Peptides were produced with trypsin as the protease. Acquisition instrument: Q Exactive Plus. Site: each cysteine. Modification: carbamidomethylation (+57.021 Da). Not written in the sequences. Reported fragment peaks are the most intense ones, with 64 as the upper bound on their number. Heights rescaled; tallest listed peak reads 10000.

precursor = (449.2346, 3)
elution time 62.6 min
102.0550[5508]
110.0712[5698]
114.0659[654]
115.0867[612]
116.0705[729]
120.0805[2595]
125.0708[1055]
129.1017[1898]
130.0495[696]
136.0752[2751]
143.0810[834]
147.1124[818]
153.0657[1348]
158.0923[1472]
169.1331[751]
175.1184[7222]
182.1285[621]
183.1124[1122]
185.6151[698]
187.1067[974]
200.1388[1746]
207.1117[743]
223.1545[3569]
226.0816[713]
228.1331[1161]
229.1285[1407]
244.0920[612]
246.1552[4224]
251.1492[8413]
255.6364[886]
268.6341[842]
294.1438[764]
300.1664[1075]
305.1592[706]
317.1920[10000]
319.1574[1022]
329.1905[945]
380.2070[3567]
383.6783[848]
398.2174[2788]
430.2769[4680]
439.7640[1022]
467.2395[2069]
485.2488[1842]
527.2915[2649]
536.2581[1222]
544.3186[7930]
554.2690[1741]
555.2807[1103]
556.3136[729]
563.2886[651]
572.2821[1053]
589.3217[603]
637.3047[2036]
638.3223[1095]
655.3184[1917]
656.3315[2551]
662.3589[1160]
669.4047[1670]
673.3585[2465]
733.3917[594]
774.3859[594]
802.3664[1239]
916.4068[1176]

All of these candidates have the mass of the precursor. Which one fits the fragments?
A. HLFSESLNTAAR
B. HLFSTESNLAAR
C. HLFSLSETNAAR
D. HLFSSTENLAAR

HLFSSTENLAAR, option D. Count the b and y ions that match: 6 for A, 10 for B, 6 for C and 12 for D.

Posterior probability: 99%
Fragment assignments: 175.1184 is y1 | 246.1552 is y2 | 317.1920 is y3 | 430.2769 is y4 | 544.3186 is y5 | 673.3585 is y6 | 251.1492 is b2 | 398.2174 is b3 | 485.2488 is b4 | 572.2821 is b5 | 802.3664 is b7 | 916.4068 is b8 | 158.0923 is y1-NH3 | 229.1285 is y2-NH3 | 300.1664 is y3-NH3 | 527.2915 is y5-NH3 | 656.3315 is y6-NH3 | 380.2070 is b3-H2O | 467.2395 is b4-H2O | 554.2690 is b5-H2O | 655.3184 is b6-H2O | 223.1545 is a2 | 115.0867 is internal AA-CO | 143.0810 is internal AA | 200.1388 is internal NL-CO | 226.0816 is internal EN-H2O | 228.1331 is internal NL | 244.0920 is internal EN | 102.0550 is imm E | 110.0712 is imm H | 120.0805 is imm F